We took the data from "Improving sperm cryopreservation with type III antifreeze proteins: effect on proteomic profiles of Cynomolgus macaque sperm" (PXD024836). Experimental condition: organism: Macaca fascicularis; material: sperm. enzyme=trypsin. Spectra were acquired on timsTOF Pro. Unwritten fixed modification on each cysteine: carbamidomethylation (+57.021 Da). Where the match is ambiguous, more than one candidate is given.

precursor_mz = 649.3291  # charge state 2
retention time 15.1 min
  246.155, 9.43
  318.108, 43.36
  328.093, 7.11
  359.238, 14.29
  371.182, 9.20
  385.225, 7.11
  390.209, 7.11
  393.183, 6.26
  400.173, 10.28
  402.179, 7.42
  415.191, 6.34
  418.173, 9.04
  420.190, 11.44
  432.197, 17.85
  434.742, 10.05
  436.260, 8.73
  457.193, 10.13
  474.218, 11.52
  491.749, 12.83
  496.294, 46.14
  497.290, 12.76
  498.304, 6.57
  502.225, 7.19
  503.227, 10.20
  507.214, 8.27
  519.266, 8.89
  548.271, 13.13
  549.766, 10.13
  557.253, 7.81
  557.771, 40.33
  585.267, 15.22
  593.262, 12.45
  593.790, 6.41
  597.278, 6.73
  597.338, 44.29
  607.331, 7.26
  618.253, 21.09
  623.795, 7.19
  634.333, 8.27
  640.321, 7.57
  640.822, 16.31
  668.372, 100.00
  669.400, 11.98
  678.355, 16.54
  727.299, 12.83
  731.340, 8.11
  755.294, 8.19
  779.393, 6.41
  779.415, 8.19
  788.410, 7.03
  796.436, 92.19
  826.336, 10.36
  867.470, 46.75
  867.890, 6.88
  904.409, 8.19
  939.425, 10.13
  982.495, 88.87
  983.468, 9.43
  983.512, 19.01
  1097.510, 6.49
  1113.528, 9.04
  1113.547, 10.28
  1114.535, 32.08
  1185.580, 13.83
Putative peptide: LAMDAQATHLAR
Posterior probability: 99%
Modified residues: none; Molecular formula: C54H92N18O17S; Monoisotopic mass: 1296.6609 Da; Intensity explained: 53%; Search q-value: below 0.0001; Observed mass: 1296.644 Da; Order taken from the database: L1-A2, A11-R12
Peak labels: y2 = 246.155 | int. AMD = 318.108 | y3 = 359.238 | y7-NH3²⁺ = 390.209 | y9²⁺ = 491.749 | y4 = 496.294 | b5 = 502.225 | y10-H2O²⁺ = 548.271 | y5 = 597.338 | prec-H2O²⁺ = 640.321 | prec-NH3²⁺ = 640.822 | y6 = 668.372 | y7-NH3 = 779.415 | y7 = 796.436 | y8 = 867.470 | b9 = 939.425 | y9 = 982.495 | y10 = 1113.547